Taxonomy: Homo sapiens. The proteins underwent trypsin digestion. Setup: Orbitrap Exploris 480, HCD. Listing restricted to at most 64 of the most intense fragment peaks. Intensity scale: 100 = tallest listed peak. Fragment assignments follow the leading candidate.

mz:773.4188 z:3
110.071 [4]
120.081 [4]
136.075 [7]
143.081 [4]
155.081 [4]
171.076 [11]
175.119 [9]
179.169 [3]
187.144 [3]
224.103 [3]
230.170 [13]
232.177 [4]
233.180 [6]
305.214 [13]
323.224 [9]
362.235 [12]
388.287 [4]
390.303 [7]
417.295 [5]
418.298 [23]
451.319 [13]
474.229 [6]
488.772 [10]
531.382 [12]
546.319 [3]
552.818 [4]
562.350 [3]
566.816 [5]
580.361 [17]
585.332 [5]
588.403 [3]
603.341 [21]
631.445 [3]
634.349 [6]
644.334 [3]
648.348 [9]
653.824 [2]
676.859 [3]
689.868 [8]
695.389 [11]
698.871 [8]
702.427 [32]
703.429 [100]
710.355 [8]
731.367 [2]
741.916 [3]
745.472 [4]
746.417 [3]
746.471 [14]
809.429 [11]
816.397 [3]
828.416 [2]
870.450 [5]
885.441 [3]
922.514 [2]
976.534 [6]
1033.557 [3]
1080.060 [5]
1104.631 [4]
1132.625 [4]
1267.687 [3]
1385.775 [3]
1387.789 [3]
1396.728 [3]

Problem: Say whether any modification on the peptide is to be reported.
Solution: Yes. The peptide carries the following: a TMTpro tag on the N-terminus, deamidation on N13 and a TMTpro tag on K15.

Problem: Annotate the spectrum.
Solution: y1 = 451.319, y2 = 580.361, y3 = 695.389, y4 = 809.429, y5 = 922.514, b1 = 418.298, b6 = 976.534, b6^2 = 488.772, b7 = 1033.557, b8 = 1132.625, b8^2 = 566.816, b9^2 = 648.348, b10 = 1396.728, b10^2 = 698.871, y2-H2O = 562.350, y8-H2O = 1267.687, y8-H2O^2 = 634.349, b10-H2O^2 = 689.868, a1 = 390.303, a8 = 1104.631, immonium Y = 136.075, cleaved tag = 305.214

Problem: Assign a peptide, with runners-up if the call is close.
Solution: [TMTpro]-LRTEGDGVYTLNN[Deamidated]EK[TMTpro] (0.99)

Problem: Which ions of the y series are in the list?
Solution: y1, y2, y3, y4 and y5.

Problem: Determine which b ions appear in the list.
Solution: b1, b6, b7, b8, b9 and b10.

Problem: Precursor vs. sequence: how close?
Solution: Using the theoretical m/z of 773.4210, one obtains an error of -2.8 ppm.